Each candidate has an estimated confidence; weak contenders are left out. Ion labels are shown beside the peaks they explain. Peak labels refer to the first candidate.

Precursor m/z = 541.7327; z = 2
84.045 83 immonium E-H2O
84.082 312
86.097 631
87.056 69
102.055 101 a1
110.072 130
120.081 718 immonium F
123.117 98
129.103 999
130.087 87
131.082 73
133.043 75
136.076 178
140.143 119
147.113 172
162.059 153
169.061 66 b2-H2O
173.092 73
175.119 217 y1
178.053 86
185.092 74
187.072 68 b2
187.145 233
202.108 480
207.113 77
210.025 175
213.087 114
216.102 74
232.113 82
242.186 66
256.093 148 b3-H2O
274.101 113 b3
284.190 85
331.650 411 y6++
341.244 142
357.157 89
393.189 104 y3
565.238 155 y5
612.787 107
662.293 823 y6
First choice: EGSFPGDMSR, 99%
Molecular formula: C44H67N13O17S
Theoretical neutral mass: 1081.4499 Da
Error: +0.9 ppm
Explained intensity: 37%
Backbone bonds with an ion: 6 of 9
Residues the ladder does not order: E1-G2, G6-D7, M8-S9

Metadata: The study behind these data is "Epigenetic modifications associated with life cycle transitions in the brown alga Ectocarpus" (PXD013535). The sample derives from Ectocarpus siliculosus. Conditions of this sample: strain: Ec32; material: histones from isolated nuclei; extract: acid-extracted histones, SDS-PAGE gel band, protease digest. The peptides come from proteins digested with trypsin. Setup: Q Exactive HF-X, HCD.